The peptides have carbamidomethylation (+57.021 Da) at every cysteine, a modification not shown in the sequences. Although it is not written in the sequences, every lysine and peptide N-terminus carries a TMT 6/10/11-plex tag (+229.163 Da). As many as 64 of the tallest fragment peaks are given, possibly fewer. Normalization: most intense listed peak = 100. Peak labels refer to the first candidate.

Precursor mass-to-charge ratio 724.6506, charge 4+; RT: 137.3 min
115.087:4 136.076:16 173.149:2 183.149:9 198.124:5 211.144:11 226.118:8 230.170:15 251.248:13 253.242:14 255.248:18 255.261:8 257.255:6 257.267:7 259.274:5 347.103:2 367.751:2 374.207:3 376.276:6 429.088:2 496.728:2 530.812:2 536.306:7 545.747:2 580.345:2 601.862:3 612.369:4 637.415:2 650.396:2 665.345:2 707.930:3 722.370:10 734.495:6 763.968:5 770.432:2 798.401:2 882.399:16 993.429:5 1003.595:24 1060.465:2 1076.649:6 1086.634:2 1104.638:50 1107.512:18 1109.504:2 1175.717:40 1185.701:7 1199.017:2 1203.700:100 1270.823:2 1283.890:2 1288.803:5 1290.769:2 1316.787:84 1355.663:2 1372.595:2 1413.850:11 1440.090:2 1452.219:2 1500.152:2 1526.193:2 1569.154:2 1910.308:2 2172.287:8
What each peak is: 136.076 = Y immonium | 183.149 = internal IP-28 | 198.124 = internal PQ-28 | 211.144 = internal IP | 226.118 = internal PQ | 230.170 = whole tag | 347.103 = internal CGE | 367.751 = b2(2+) | 374.207 = internal PLY | 376.276 = y1 | 496.728 = y6-18(2+) | 536.306 = y2 | 545.747 = y7-17(2+) | 665.345 = y3 | 722.370 = y4 | 734.495 = b2 | 763.968 = b10(2+) | 882.399 = y5 | 993.429 = y6-17 | 1003.595 = b5 | 1076.649 = a6 | 1086.634 = b6-18 | 1104.638 = b6 | 1107.512 = y7 | 1175.717 = a7 | 1185.701 = b7-18 | 1203.700 = b7 | 1288.803 = a8 | 1316.787 = b8 | 1413.850 = b9
Proposed sequence: FKPGDTVIPLYVPQCGECK
P(correct): 99%
PTMs: only the fixed ones
Elemental formula: C123[13C]12H214N27[15N]3O35S2
Theoretical neutral mass: 2894.5643 Da
Intensity explained: 78%
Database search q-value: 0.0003
Source protein: S-(hydroxymethyl)glutathione dehydrogenase (A0A3Q2DLU3)
Protein positions: 85-103
Stretches of unproven order: F1-K2, P3-D5, Y11-V12, P13-Q14

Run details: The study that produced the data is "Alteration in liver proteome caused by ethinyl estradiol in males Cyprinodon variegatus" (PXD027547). Material from Cyprinodon variegatus was analysed. Experimental condition: run type: fraction series; material: liver; sex: male; TMT mix: 5 ethinyl estradiol 100 ng/L pools and 5 solvent control (DMSO) pools; time: 7 days exposure. Peptides were produced with trypsin as the protease. Mass spectrometer used: LTQ Orbitrap Elite.